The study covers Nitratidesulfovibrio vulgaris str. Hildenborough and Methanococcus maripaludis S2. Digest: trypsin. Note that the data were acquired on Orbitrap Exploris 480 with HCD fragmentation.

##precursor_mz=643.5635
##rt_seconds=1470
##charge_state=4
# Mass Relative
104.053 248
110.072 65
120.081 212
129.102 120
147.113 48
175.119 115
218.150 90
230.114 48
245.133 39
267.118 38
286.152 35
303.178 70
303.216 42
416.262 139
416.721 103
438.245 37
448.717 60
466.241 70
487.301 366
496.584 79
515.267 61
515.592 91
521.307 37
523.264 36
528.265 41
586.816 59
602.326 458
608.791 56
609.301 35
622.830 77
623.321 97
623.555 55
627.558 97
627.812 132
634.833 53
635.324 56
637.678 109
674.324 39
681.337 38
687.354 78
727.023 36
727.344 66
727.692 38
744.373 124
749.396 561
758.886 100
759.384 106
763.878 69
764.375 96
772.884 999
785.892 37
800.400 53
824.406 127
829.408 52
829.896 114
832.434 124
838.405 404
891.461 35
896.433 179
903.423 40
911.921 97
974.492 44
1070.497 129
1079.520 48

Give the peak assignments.
175.119  y1
303.178  y2
416.262  y3
487.301  y4
602.326  y5
749.396  y6
896.433  y7
448.717  y7 2+
230.114  b3
466.241  b5
523.264  b6
622.830  b12 2+
687.354  b13 2+
744.373  b14 2+
496.584  b14 3+
772.884  b15 2+
515.592  b15 3+
838.405  b16 2+
911.921  b17 2+
286.152  y2-NH3
832.434  y7-CH4SO
416.721  y7-CH4SO 2+
763.878  b15-H2O 2+
764.375  b15-NH3 2+
829.896  b16-NH3 2+
438.245  a5
627.558  p-CH4SO 4+
104.053  Imm-M
110.072  Imm-H
120.081  Imm-F
627.812  p-CH4SO 4+ 13C

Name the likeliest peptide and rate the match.
GATVHGHSLRLDENGMM(ox)FDALQR [almost certain, 99%]

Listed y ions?
y1, y2, y3, y4, y5, y6 and y7.

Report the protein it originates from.
Methyl-coenzyme M reductase subunit gamma (mcrG, Q6LWZ6, Methanococcus maripaludis), residues 156 to 178.